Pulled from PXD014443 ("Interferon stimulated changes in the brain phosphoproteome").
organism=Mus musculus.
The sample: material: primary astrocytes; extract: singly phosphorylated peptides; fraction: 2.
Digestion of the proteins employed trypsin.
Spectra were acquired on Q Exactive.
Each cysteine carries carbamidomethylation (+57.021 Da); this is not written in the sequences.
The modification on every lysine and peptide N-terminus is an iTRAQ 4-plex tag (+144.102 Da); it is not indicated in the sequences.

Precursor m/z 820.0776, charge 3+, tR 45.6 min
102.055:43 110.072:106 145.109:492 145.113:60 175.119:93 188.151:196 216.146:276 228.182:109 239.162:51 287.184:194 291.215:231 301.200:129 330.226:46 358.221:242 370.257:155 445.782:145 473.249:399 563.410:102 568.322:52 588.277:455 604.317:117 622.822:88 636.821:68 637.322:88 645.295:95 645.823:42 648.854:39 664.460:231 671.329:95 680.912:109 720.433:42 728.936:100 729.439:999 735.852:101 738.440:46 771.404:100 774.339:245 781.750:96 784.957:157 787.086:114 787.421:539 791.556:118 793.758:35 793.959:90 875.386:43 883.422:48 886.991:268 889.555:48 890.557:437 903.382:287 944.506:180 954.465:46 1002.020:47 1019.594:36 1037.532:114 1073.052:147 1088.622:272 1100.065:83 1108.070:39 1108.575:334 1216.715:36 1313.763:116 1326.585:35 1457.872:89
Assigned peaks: y9-H3PO4 2+ = 729.439, p-H3PO4 3+ = 787.421, tag ion = 145.109, b5 = 588.277, y5 = 890.557, b4 = 473.249, b8 = 903.382, b1 = 216.146, y7-H3PO4 = 1088.622, y12-H3PO4 2+ = 886.991, b7 = 774.339, b3 = 358.221, y1 = 291.215, y3 = 664.460, a1 = 188.151, b2 = 287.184, y13-H3PO4 2+ = 944.506, PK internal = 370.257, y16-H3PO4 2+ = 1073.052, y5 2+ = 445.782, y15-H3PO4 2+ = 1037.532, y8-H3PO4 2+ = 680.912, y2 = 563.410, b12-H3PO4 2+ = 735.852, b11-H3PO4 2+ = 671.329, b6 = 645.295, y10-H3PO4 2+ = 793.959, y9-H3PO4 = 1457.872, b10 2+ isotope = 637.322, b10 2+ = 636.821, y14-H3PO4 2+ = 1002.020, a3 = 330.226, E immonium = 102.055, a8 = 875.386, y6 = 1019.594
Ranking:
1. AAADDGEEPKS(ph)EPETKK (0.99)
Share of listed intensity explained: 75%
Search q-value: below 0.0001
Organism: Mus musculus
Observed mass: 2457.211 Da